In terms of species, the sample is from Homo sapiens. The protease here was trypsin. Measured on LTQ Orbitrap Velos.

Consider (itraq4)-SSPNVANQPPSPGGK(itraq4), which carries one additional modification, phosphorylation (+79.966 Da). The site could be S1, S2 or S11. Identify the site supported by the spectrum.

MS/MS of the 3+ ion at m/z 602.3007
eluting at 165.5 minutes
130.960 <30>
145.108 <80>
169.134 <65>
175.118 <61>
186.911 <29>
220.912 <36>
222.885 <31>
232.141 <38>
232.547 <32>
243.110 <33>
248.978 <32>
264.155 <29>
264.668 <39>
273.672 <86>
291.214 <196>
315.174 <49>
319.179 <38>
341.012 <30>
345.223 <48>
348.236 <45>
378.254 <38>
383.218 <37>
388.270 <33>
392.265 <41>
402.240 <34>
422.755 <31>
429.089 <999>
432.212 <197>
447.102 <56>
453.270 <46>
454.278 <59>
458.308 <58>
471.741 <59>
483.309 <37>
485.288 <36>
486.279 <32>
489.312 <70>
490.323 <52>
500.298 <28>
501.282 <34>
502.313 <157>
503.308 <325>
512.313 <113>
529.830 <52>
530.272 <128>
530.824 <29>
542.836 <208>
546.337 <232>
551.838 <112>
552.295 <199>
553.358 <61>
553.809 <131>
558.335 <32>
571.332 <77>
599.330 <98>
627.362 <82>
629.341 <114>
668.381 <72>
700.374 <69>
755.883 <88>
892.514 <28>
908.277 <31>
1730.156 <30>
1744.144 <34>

Judged by y7++ at 432.212, b4 at 530.272 and b5 at 629.341, the fit is to S11 and not to S2. Localization to S11 is in line with y7++ at 432.212, b4 at 530.272 and b5 at 629.341; localization to S1 is not. The position is S11, as in (itraq4)-SSPNVANQPPS(ph)PGGK(itraq4).

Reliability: 99%
Identified fragments: 291.214 is y1 | 348.236 is y2 | 502.313 is y4 | 432.212 is y7++ | 232.141 is b1 | 319.179 is b2 | 530.272 is b4 | 629.341 is b5 | 700.374 is b6 | 485.288 is y4-NH3 | 571.332 is y5-H3PO4 | 668.381 is y6-H3PO4 | 383.218 is y7-H3PO4++ | 145.108 is whole tag